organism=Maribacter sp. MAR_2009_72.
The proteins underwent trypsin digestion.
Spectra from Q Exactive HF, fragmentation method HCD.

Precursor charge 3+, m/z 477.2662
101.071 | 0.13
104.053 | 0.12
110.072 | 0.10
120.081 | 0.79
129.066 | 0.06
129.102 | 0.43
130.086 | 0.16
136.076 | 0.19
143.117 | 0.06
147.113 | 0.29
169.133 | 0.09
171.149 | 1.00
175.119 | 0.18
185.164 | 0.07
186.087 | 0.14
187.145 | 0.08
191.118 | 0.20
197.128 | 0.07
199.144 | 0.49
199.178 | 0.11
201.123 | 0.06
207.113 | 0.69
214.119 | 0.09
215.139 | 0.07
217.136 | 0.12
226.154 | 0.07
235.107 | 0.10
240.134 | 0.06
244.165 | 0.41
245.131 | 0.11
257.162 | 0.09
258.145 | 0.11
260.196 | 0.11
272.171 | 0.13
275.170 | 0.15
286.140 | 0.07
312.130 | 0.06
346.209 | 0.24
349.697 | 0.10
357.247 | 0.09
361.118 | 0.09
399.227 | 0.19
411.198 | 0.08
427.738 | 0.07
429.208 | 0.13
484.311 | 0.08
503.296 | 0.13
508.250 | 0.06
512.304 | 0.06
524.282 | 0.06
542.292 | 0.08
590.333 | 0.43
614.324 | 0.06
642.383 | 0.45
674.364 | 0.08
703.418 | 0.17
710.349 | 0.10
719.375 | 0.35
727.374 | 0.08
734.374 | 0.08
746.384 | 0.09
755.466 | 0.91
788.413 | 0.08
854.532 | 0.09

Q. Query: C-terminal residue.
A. K = lysine.

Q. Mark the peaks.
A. 147.11 = y1 +K; 275.17 = y2 +Q; 346.21 = y3 +A; 590.33 = y5 +LM; 703.42 = y6 +I; 214.12 = b2 +VN; 429.21 = b4 +NT; 542.29 = b5 +I; 727.37 = b7 +GQ; 129.10 = y1-H2O; 130.09 = y1-NH3; 257.16 = y2-H2O; 258.15 = y2-NH3; 411.20 = b4-H2O; 524.28 = b5-H2O; 710.35 = b7-NH3; 101.07 = imm(Q); 104.05 = imm(M)

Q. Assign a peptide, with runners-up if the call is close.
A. VNNTIGQILMAQK
ID confidence: almost certain, 99%
Other contenders: none

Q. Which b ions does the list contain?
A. b2, b4, b5 and b7.

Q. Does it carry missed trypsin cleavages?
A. Missed sites: 0.